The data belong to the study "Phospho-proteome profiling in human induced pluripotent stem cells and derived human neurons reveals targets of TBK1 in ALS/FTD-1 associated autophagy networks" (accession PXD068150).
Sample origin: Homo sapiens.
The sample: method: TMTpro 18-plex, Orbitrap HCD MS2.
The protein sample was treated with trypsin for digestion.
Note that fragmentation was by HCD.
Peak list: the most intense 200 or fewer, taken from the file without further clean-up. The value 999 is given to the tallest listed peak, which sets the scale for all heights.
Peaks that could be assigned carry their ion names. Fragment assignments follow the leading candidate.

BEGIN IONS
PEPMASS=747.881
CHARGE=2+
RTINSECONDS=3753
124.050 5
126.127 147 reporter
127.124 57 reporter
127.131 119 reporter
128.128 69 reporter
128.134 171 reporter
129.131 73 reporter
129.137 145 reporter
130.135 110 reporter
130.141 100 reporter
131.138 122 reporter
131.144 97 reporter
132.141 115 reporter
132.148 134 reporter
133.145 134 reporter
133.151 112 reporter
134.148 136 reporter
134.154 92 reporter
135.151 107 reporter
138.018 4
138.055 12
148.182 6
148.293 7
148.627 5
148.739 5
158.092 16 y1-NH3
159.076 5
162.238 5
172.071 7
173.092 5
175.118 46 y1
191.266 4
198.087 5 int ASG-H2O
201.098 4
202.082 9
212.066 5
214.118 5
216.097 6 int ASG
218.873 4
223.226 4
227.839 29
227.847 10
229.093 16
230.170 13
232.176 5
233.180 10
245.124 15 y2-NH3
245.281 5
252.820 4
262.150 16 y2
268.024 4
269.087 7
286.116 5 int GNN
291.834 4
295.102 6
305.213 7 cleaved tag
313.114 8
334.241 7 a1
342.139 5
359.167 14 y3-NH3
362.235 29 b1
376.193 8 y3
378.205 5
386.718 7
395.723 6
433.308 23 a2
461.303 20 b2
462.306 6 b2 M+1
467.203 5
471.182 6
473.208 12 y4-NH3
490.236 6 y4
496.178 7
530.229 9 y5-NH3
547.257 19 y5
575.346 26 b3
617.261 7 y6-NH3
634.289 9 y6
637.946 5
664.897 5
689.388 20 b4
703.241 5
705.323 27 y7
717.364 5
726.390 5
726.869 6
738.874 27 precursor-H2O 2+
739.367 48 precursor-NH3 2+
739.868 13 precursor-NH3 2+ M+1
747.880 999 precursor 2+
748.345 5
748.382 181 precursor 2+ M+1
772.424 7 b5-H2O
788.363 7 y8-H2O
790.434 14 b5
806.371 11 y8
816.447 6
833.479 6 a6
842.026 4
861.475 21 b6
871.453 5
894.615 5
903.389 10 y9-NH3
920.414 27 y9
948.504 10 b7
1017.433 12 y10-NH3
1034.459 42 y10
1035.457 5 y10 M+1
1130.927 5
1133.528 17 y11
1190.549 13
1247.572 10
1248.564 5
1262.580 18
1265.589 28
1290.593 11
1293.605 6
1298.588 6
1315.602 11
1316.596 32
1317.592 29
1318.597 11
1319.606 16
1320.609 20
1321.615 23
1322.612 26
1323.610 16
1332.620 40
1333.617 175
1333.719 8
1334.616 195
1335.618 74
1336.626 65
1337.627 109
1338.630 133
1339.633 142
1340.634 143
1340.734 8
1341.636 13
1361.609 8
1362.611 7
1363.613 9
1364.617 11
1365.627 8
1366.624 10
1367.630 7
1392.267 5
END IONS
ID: [TMTpro]-GVNNTASGNNSR
Confidence: very high
Modifications: a TMTpro tag on the N-terminus; Chemical formula: C52[13C]7H100N20[15N]2O23; Intensity explained: 68%; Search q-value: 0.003; Termini: one end was not made by the enzyme; Stretches of unproven order: none